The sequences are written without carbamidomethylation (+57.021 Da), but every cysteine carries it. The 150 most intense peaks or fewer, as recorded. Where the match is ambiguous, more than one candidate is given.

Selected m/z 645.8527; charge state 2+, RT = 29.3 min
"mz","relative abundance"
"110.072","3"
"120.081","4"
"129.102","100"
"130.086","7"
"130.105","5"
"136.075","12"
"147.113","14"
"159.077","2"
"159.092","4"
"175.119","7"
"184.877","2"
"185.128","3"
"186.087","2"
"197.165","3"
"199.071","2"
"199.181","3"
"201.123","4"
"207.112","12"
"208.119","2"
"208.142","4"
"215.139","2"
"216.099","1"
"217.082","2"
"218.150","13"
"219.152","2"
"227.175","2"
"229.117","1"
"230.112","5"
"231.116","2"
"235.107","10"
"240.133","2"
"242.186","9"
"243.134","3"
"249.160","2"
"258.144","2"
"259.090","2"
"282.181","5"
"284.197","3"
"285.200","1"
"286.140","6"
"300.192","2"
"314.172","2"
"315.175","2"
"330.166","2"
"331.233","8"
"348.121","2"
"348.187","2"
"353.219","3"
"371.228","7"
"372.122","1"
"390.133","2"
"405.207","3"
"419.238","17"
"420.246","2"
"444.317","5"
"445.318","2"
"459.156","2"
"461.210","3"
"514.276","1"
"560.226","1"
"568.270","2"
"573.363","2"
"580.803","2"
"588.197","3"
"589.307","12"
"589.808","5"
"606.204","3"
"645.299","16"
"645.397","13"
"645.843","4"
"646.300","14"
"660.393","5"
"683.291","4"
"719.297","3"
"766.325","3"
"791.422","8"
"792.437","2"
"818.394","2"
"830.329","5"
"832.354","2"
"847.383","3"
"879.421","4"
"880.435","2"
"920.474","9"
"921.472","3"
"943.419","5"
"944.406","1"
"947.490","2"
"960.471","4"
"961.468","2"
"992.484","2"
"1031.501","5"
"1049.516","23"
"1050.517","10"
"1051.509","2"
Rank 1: LKEEMSEILAK (prob. 99%)
Modified residues: none
Elemental formula: C56H99N13O19S
Calculated monoisotopic mass: 1289.6901 Da
Precursor error: +0.6 ppm
Bonds covered: 9 of 10
Ions assigned: y1 at 147.11, y2 at 218.15, y3 at 331.23, y4 at 444.32, y5 at 573.36, y6 at 660.39, y8 at 920.47, y9 at 1049.52, y10++ at 589.31, b2 at 242.19, b3 at 371.23, b7 at 847.38, b8 at 960.47, y1-H2O at 129.10, y1-NH3 at 130.09, y2-NH3 at 201.12, y9-H2O at 1031.50, b3-H2O at 353.22, int(SEI) at 330.17, int(EMS) at 348.12, int(EEM-H2O) at 372.12, int(EEM) at 390.13, y1-H2O isotope at 130.11, y2 isotope at 219.15, y4 isotope at 445.32, y10++ isotope at 589.81, y8 isotope at 921.47, b8 isotope at 961.47, y9 isotope at 1050.52

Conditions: Peptides were generated by digestion with trypsin. The fragmentation method was HCD, and the measurements were made on Q Exactive.